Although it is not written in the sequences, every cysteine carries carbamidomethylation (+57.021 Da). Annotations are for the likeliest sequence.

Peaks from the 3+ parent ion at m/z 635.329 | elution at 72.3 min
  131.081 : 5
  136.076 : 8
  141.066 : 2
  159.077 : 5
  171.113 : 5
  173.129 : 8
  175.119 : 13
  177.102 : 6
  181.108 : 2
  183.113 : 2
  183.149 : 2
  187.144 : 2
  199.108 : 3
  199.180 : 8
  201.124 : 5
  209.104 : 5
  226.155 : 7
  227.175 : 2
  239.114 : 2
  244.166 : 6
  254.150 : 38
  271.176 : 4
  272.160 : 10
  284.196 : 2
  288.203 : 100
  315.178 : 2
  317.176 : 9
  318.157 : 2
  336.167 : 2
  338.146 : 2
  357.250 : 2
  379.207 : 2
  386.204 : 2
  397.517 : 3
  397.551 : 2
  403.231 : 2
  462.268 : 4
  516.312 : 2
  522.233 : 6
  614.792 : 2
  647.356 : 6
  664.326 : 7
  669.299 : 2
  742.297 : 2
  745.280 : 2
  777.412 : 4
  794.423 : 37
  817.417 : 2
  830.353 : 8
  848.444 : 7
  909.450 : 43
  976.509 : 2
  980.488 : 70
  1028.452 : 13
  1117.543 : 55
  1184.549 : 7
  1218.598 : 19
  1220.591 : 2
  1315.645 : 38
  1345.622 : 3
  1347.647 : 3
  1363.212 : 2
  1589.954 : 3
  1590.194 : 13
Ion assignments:
- 175.119: y1
- 288.203: y2
- 403.231: y3
- 516.312: y4
- 647.356: y5
- 794.423: y6
- 909.450: y7
- 980.488: y8
- 1117.543: y9
- 1218.598: y10
- 1315.645: y11
- 159.077: b2
- 272.160: b3
- 271.176: y2-NH3
- 386.204: y3-NH3
- 315.178: y5-H2O^2+
- 141.066: b2-H2O
- 254.150: b3-H2O
- 131.081: a2
- 244.166: a3
- 171.113: internal LG
- 173.129: internal SI-CO
- 181.108: internal HA-CO
- 183.113: internal SI-H2O
- 199.108: internal PT
- 199.180: internal IL-CO
- 201.124: internal SI
- 209.104: internal HA
- 227.175: internal IL
- 239.114: internal TH
- 284.196: internal ILG
- 318.157: internal PTH-H2O
- 336.167: internal PTH
- 522.233: internal PTHAD
- 669.299: internal PTHADF
Candidate sequences: {"ASILGFPTHADFMLDLR": "almost certain"}
Modifications: none
Explained intensity: 80%
Bond coverage: 13 of 16
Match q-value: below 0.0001
Stretches of unproven order: A1-S2, L4-F6

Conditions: organism=Schistosoma mansoni. Experimental condition: material: esophageal fragment; time: adult, 45 days after mouse infection. Enzyme: trypsin.